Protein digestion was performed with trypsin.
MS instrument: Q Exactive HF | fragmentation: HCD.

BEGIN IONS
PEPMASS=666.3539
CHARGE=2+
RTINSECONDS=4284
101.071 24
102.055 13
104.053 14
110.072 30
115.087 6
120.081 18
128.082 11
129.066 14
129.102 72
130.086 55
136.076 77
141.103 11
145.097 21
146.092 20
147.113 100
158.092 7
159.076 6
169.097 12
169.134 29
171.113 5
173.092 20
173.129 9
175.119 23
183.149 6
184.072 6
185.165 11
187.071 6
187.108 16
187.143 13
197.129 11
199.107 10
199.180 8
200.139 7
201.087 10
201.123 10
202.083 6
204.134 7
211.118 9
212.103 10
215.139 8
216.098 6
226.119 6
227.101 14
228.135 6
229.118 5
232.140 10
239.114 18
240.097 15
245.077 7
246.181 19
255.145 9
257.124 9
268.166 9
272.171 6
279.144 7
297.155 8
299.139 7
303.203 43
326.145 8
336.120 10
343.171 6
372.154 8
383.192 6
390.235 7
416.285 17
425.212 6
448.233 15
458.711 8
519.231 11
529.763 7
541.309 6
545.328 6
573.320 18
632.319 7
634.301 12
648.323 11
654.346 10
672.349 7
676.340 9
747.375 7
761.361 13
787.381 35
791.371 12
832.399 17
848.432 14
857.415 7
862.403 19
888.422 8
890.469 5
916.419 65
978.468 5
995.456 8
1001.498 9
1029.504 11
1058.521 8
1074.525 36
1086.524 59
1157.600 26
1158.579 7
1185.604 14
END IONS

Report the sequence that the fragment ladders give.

The precursor is at m/z 666.3539, its charge is 2+, and its neutral mass is 1330.693 Da.

Beginning at water plus a proton (19.018), read the y ions from the C-terminus:
y1 147.113: +128.095 = K
y2 246.181: +99.068 = V
y3 303.203: +57.022 = G
y4 416.285: +113.082 = L/I
y5 545.328: +129.043 = E
y? 890.469: +345.141 = residues not identified by this step
Remainder from the last y ion to MH+: 441.23 = residues not identified by this step

b series, reading in from the N-terminus, initial value a proton (1.007):
b? 187.071: +186.064 = possibly W, or A + D, or E + G
b? 343.171: +156.100 = R
b? 541.309: +198.138 = tentatively V + V
b? 672.349: +131.040 = M
b? 787.381: +115.032 = D
b? 916.419: +129.038 = E
b? 1029.504: +113.085 = L/I
b? 1086.524: +57.020 = G
b? 1185.604: +99.080 = V
MH+ - H2O - last b ion: 128.09 = K

Given the precursor mass, the b ion at 343.171 and the y ion at 890.469 break bonds that are 99.07 apart: V
Given the precursor mass, the b ion at 541.309 and the y ion at 890.469 break bonds that are 99.07 apart: V

So far the sequence reads <186.064>RVVMDELGVK, with masses in place of the unread parts. L = Leu or Ile.

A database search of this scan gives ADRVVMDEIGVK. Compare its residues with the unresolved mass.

AD accounts for the 186.064 gap (calc. 186.064).
The peptide's calculated mass is 1330.691 Da.

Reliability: 0.99
Labelled peaks: Imm-E (102.055), Imm-M (104.053), y1-H2O (129.102), y1-NH3 (130.086), y1 (147.113), a2 (159.076), b2 (187.071), y2 (246.181), y3 (303.203), b3-NH3 (326.145), b3 (343.171), y4 (416.285), b4-NH3 (425.212), b8^2 (458.711), b5 (541.309), y5 (545.328), y10^2 (573.320), b6-H2O (654.346), b6 (672.349), b7 (787.381), a8 (888.422), y8 (890.469), b8 (916.419), b9 (1029.504), b10 (1086.524), a11 (1157.600), b11 (1185.604)